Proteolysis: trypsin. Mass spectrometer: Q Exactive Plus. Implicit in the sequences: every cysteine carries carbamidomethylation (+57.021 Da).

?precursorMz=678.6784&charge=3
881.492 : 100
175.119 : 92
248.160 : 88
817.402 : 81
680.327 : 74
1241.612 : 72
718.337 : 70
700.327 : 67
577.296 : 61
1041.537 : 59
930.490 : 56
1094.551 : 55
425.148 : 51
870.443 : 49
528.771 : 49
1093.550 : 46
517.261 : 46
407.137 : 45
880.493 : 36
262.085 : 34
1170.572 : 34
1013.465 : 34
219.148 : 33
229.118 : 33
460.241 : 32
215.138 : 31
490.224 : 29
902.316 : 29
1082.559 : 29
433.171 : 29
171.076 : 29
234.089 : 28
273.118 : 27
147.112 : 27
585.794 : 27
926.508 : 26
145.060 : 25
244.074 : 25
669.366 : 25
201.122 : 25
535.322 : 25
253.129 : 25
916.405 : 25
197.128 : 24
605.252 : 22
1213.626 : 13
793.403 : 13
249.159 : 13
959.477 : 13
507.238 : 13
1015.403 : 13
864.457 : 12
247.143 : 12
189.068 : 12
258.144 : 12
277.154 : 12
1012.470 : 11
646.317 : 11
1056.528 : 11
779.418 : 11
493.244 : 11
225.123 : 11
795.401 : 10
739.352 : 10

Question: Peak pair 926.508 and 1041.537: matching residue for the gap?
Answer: Here the gap is 115.029, a match for aspartate (D) with its residue mass of 115.027.

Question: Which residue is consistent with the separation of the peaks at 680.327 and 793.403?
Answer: The peaks are 113.076 apart, matching leucine or isoleucine (L/I) with residue mass 113.084.

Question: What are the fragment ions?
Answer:
y1 +K	147.112
y2 +T	248.160
y4 +PN[+0.9840]	460.241
y5 +G	517.261
y6 +Y	680.327
y7 +I	793.403
y8 +A	864.457
b2 +VF	247.143
b8	926.508
b9 +D	1041.537
b10 +E	1170.572
b10^2	585.794
b11 +A	1241.612
y17-17^2	959.477
a2	219.148
a11	1213.626
int(YGPN[+0.9840])	433.171

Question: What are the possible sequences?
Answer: VFLRPSPEDEAIYGPN[+0.9840]TK
Certainty: 98%
Competing matches: none in contention

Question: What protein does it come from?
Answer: Tight junction protein 2 (Tjp2, Q9Z0U1), residues 474 to 491.

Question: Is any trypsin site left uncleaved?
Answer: No missed sites.

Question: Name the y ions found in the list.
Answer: y1, y2, y4, y5, y6, y7 and y8.

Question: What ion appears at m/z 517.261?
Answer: The peak at m/z 517.261 belongs to y5, i.e. the last 5 residues (GPNTK), charge 1+.